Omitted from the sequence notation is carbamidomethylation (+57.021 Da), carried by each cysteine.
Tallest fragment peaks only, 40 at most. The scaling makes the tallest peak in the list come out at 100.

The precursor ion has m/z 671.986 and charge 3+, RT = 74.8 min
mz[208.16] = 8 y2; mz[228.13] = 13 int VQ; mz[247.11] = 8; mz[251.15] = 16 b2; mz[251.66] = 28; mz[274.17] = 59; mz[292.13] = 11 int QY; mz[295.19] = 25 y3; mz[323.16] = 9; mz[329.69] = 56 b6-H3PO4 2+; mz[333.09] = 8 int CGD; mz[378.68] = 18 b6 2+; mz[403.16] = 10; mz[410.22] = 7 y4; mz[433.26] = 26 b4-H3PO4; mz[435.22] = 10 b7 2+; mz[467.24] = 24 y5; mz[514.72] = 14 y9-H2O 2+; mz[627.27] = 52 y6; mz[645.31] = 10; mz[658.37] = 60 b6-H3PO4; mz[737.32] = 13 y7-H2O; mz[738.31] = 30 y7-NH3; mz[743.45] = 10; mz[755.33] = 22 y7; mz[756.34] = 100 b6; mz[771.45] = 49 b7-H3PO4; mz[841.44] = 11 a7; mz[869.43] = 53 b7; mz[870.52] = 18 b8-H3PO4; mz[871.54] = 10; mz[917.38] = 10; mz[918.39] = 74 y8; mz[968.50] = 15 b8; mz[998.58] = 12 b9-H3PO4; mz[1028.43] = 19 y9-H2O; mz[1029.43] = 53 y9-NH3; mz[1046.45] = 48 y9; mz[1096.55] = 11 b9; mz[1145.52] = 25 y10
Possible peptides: {"HLLS[Phospho]PQLVQYQCGDSGK[Label:2H(4)]": "firm"}
Matched intensity: 85%
Bonds covered: 11 of 16
Protein match: Centrosomal protein of 72 kDa (CEP72, Q9P209)
Location: 234-250
Observed mass: 2012.936 Da
Order not shown by the fragments: H1-L2, L3-Q6, G16-K17

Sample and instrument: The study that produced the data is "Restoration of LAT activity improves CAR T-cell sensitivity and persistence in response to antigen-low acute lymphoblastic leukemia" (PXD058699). Species: Homo sapiens. The sample: strain: Jurkat (CD22BBz CAR clone) co-incubated with NALM6; material: cells; time: 15 min co-incubation; extract: phosphopeptides (TiO2 and Fe-NTA enrichment); fraction: high pH fraction 5. For digestion, trypsin was used. The spectra come from Q Exactive HF-X, and fragmentation was by HCD.